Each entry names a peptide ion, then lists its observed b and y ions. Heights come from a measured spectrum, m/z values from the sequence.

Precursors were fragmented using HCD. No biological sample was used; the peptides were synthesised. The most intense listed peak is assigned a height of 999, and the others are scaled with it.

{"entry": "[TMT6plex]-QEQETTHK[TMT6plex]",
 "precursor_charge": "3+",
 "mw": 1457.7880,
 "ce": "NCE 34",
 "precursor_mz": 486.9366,
 "data": {"257.171": [420, "y2++"], "307.695": [130, "y3++"], "358.229": [150, "b1"], "376.276": [340, "y1"], "487.271": [999, "b2"], "513.335": [280, "y2"], "551.291": [60, "y7++"], "614.382": [40, "y3"], "615.330": [180, "b3"], "744.373": [170, "b4"], "845.420": [110, "b5"], "946.468": [50, "b6"]}}

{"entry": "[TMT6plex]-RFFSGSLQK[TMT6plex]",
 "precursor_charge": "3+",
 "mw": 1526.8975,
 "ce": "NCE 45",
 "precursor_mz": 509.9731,
 "data": {"193.639": [300, "b1++"], "252.671": [10, "y2++"], "267.173": [40, "b2++"], "340.708": [40, "b3++"], "376.276": [999, "y1"], "384.224": [50, "b4++"], "386.271": [220, "b1"], "412.734": [140, "b5++"], "456.250": [230, "b6++"], "498.290": [20, "y7++"], "504.334": [749, "y2"], "512.792": [40, "b7++"], "533.340": [50, "b2"], "576.822": [50, "b8++"], "617.418": [150, "y3"], "680.408": [40, "b3"], "704.450": [60, "y4"], "761.472": [80, "y5"], "767.440": [60, "b4"], "824.462": [120, "b5"], "848.504": [70, "y6"], "911.494": [220, "b6"], "1024.578": [90, "b7"], "1142.641": [30, "y8"], "1152.636": [50, "b8"]}}

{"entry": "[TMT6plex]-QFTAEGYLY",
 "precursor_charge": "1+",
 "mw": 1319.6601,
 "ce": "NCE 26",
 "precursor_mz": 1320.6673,
 "data": {"358.229": [170, "b1"], "505.297": [170, "b2"], "606.345": [260, "b3"], "677.382": [290, "b4"], "806.425": [639, "b5"], "863.446": [400, "b6"], "963.446": [20, "y8"], "1026.509": [999, "b7"], "1139.593": [949, "b8"]}}

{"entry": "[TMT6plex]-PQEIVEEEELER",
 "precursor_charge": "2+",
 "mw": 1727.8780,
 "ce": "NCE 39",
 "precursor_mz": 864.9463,
 "data": {"175.119": [999, "y1"], "304.162": [114, "y2"], "327.223": [21, "b1"], "417.246": [427, "y3"], "455.282": [302, "b2"], "546.288": [343, "y4"], "584.324": [791, "b3"], "675.331": [270, "y5"], "697.408": [614, "b4"], "796.477": [458, "b5"], "804.373": [281, "y6"], "925.519": [333, "b6"], "933.416": [94, "y7"], "1032.484": [187, "y8"], "1054.562": [229, "b7"], "1145.568": [187, "y9"], "1183.604": [135, "b8"], "1274.611": [94, "y10"], "1312.647": [125, "b9"], "1402.670": [31, "y11"], "1425.731": [21, "b10"], "1554.774": [104, "b11"]}}

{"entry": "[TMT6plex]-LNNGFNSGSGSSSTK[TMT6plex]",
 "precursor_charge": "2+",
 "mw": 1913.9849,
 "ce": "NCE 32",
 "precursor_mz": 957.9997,
 "data": {"343.254": [999, "b1"], "376.276": [999, "y1"], "457.297": [666, "b2"], "477.323": [666, "y2"], "564.355": [333, "y3"], "571.340": [666, "b3"], "628.362": [333, "b4"], "651.387": [333, "y4"], "775.430": [666, "b5"], "795.441": [666, "y6"], "882.473": [333, "y7"], "889.473": [666, "b6"], "939.494": [666, "y8"], "976.505": [333, "b7"], "1026.526": [666, "y9"], "1140.569": [666, "y10"], "1344.659": [333, "y12"], "1572.745": [333, "y14"]}}

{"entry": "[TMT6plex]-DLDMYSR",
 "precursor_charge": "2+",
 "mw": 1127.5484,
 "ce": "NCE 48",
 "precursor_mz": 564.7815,
 "data": {"175.119": [470, "y1"], "262.151": [80, "y2"], "345.197": [360, "b1"], "425.214": [50, "y3"], "458.281": [120, "b2"], "556.255": [290, "y4"], "573.308": [999, "b3"], "671.282": [20, "y5"], "704.349": [100, "b4"], "784.366": [70, "y6"]}}

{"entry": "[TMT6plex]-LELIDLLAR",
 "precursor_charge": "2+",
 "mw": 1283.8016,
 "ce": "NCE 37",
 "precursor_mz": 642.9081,
 "data": {"175.119": [470, "y1"], "246.156": [60, "y2"], "343.254": [180, "b1"], "359.240": [40, "y3"], "472.324": [889, "y4"], "585.381": [250, "b3"], "587.351": [60, "y5"], "698.465": [120, "b4"], "700.435": [70, "y6"], "813.492": [999, "b5"], "926.576": [320, "b6"], "942.562": [180, "y8"], "1039.660": [110, "b7"], "1110.697": [80, "b8"]}}

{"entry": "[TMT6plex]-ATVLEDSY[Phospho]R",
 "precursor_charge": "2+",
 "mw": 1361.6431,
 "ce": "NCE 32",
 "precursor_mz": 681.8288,
 "data": {"175.119": [410, "y1"], "301.207": [430, "b1"], "402.255": [290, "b2"], "418.149": [50, "y2"], "501.323": [310, "b3"], "505.181": [999, "y3"], "614.407": [220, "b4"], "620.208": [190, "y4"], "743.450": [180, "b5"], "749.250": [60, "y5"], "858.477": [300, "b6"], "862.334": [80, "y6"], "945.509": [40, "b7"], "961.403": [30, "y7"], "1062.450": [50, "y8"], "1188.539": [60, "b8"]}}

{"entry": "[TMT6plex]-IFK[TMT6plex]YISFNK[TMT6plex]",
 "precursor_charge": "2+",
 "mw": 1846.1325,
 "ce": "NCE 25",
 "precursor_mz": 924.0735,
 "data": {"343.254": [599, "b1"], "376.276": [390, "y1"], "490.323": [679, "b2"], "637.387": [350, "y3"], "679.418": [270, "y7++"], "724.419": [839, "y4"], "736.439": [160, "b8++"], "752.950": [979, "y8++"], "837.503": [450, "y5"], "847.581": [460, "b3"], "1000.567": [619, "y6"], "1010.644": [480, "b4"], "1123.728": [999, "b5"], "1471.871": [380, "b8"]}}

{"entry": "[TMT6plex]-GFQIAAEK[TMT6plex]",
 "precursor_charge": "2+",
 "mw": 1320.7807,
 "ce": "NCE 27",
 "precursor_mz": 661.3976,
 "data": {"287.192": [307, "b1"], "376.276": [640, "y1"], "434.260": [359, "b2"], "505.318": [243, "y2"], "562.319": [557, "b3"], "576.355": [378, "y3"], "647.393": [999, "y4"], "675.403": [583, "b4"], "746.440": [314, "b5"], "760.477": [320, "y5"], "817.477": [166, "b6"], "888.535": [160, "y6"], "946.520": [218, "b7"], "1035.604": [51, "y7"]}}

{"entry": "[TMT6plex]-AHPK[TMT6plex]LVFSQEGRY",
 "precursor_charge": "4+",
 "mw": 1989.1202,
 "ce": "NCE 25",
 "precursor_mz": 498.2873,
 "data": {"182.081": [20, "y1"], "219.637": [50, "b2++"], "298.197": [370, "b4+++"], "301.207": [30, "b1"], "326.656": [30, "y5++"], "335.892": [999, "b5+++"], "368.915": [829, "b6+++"], "370.172": [60, "y6++"], "395.204": [130, "y3"], "417.937": [350, "b7+++"], "438.266": [250, "b2"], "443.706": [70, "y7++"], "446.792": [100, "b4++"], "446.948": [140, "b8+++"], "489.634": [80, "b9+++"], "503.334": [140, "b5++"], "518.294": [70, "y11+++"], "524.246": [200, "y4"], "532.648": [90, "b10+++"], "552.868": [270, "b6++"], "626.403": [110, "b7++"], "652.305": [130, "y5"], "669.919": [40, "b8++"], "733.948": [10, "b9++"], "739.337": [260, "y6"], "776.938": [30, "y11++"], "886.405": [290, "y7"], "985.474": [40, "y8"], "1098.558": [20, "y9"]}}

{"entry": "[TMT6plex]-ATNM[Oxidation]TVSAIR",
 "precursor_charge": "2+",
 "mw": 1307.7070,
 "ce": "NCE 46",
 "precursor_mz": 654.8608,
 "data": {"175.119": [999, "y1"], "288.203": [90, "y2"], "301.207": [440, "b1"], "359.240": [180, "y3"], "402.255": [270, "b2"], "446.272": [110, "y4"], "454.237": [50, "y8++"], "516.298": [470, "b3"], "545.341": [749, "y5"], "646.388": [240, "y6"], "663.333": [60, "b4"], "764.381": [50, "b5"], "863.449": [10, "b6"]}}